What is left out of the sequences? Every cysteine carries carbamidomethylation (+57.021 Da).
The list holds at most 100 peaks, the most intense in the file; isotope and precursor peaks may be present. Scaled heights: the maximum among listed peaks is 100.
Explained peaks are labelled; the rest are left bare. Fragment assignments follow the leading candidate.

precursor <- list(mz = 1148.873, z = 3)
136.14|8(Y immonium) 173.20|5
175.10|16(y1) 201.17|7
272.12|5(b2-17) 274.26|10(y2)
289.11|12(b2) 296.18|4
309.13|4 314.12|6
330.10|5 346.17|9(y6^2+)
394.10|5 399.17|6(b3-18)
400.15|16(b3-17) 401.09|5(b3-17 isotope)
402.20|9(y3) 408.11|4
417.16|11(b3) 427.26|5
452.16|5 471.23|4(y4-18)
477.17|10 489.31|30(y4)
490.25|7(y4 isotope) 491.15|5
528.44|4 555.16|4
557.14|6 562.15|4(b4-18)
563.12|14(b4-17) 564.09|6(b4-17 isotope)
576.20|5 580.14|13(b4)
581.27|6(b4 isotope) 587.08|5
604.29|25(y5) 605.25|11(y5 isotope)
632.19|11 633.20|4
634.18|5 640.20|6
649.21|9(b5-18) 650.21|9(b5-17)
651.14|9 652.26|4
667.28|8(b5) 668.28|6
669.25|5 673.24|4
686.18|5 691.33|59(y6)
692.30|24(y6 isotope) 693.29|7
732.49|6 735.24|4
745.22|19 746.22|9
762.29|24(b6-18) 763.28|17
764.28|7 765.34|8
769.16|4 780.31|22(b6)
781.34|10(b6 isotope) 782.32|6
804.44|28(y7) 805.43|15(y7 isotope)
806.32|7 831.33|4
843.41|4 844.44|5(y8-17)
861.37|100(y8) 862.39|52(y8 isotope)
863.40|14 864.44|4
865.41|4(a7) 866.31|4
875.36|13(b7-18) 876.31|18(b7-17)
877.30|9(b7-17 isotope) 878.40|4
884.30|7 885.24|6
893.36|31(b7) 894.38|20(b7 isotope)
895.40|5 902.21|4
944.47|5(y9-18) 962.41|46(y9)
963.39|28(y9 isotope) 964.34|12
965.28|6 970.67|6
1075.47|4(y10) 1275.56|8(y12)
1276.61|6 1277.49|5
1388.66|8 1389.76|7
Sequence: QCQYSIIYDEYM[+15.9949]MDTVISLLTGLSDSQVR
Confidence: 55%
Other possibilities: QCQYSIIYDEYMM[+15.9949]DTVISLLTGLSDSQVR, 45%
The peaks do not settle the modification site.
Precursor neutral mass: 3443.597 Da

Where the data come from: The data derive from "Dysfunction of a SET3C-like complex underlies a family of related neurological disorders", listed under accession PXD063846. Species sampled: Mus musculus. Recorded for this sample: material: cells; treatment: bait: wild-type EGFP-ANKRD11. The peptides result from digestion with trypsin. The data were collected using HCD fragmentation. Fragment tolerance: 0.5 m/z.